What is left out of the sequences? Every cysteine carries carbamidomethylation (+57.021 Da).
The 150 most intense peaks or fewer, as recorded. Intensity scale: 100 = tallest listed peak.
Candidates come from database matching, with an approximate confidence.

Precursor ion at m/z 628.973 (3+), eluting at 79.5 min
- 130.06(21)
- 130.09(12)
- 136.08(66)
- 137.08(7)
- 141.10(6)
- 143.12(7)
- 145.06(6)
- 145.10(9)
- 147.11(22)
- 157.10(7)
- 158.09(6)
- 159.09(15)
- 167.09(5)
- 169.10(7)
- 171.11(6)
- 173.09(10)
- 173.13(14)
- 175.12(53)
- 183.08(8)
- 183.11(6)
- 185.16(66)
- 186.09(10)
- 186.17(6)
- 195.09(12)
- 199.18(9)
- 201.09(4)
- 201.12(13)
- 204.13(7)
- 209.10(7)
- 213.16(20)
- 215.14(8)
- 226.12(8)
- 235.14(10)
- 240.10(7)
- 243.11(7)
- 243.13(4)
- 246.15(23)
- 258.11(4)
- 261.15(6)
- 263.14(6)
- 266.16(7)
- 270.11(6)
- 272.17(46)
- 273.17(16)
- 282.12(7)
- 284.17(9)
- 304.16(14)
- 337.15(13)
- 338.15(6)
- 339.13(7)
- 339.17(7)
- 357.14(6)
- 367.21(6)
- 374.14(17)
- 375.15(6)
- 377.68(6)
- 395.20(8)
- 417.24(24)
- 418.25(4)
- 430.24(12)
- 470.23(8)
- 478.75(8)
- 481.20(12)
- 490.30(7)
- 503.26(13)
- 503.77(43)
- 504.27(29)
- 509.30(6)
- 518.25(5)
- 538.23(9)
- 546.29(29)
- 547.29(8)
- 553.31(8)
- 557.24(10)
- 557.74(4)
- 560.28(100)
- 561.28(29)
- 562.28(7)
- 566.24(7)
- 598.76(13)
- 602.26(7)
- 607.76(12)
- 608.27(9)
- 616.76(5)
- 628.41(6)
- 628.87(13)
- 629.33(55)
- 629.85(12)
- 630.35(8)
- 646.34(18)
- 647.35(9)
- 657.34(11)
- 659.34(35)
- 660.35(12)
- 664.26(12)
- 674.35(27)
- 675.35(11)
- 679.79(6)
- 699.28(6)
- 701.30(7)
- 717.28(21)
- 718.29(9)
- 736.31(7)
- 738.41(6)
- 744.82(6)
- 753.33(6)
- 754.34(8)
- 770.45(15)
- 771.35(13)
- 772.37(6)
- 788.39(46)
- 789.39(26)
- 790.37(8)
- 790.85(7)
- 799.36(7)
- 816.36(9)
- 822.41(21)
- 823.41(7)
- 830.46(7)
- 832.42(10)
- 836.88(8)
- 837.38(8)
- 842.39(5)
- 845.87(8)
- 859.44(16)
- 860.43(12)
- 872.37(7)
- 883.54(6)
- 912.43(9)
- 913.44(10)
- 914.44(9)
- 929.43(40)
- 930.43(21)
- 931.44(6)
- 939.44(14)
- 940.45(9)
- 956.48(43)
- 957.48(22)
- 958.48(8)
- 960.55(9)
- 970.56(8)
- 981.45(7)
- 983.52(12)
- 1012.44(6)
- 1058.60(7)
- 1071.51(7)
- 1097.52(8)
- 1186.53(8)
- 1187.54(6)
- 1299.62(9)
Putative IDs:
1) IVYGH(+15.99)LDDPANQEIER | fair, 70%
Precursor neutral mass: 1883.897 Da
What each peak is:
imm(Y) 136.08
imm(Y) iso1 137.08
y1-NH3 158.09
y1 175.12
a2 185.16
a2 iso1 186.17
b2 213.16
y2 304.16
int. YGH(+15.99) 374.14
int. YGH(+15.99) iso1 375.15
y3 417.24
y3 iso1 418.25
y8-NH3²⁺ 470.23
y4 546.29
y4 iso1 547.29
y5 674.35
y5 iso1 675.35
y6 788.39
y6 iso1 789.39
y14²⁺ 836.88
y14²⁺ iso1 837.38
y7-NH3 842.39
b8 929.43
y8-NH3 939.44
y8-NH3 iso1 940.45
y8 956.48
y8 iso1 957.48
y8 iso2 958.48
y9 1071.51
b10 1097.52
y10 1186.53
y10 iso1 1187.54
y11 1299.62

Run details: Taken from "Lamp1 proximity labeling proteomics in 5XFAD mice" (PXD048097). The sample analysed here came from Mus musculus. The sample: treatment: proximity labeling with Lamp1 bait. Enzyme: trypsin. Mass spectrometer: Q Exactive. Fragmentation method: HCD.